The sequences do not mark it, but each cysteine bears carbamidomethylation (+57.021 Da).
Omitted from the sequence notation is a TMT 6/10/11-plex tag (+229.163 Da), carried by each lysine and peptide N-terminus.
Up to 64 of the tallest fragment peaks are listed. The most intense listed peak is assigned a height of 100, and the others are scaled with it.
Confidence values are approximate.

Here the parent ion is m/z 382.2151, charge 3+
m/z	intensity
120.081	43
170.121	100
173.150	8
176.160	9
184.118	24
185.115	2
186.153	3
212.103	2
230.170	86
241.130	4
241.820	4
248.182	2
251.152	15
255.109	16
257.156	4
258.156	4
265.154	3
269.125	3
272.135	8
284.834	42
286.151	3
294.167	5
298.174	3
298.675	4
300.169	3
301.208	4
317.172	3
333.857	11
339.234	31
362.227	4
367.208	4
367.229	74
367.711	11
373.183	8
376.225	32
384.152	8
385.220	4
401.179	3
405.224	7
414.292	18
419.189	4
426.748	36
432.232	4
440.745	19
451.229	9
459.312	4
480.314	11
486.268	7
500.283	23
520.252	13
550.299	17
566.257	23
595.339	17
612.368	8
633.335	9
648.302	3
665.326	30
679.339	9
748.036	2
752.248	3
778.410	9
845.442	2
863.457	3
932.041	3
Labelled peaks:
- y2, 265.154
- y4, 550.299
- y5, 665.326
- y6, 778.410
- b1, 367.229
- b1^2+, 184.118
- b2, 480.314
- b3, 595.339
- b3^2+, 298.174
- b4^2+, 376.225
- b5^2+, 440.745
- y5-NH3, 648.302
- b4-NH3^2+, 367.711
- b5-NH3, 863.457
- b5-NH3^2+, 432.232
- a1, 339.234
- internal IDR, 385.220
- internal DRE, 401.179
- Imm-F, 120.081
- intact tag, 230.170
Best match: HIDREFV
Chance of being right: 0.95
Next best: none close
Modified residues: only the fixed ones
Explained intensity: 48%
Protein match: Ceruloplasmin (CP, P00450)
Location: 212-218
Organism: Homo sapiens
Measured neutral mass: 1143.623 Da

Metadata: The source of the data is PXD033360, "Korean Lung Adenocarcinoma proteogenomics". Species: Homo sapiens. The protease used was trypsin. Fragment spectra were generated by HCD and measured on Q Exactive.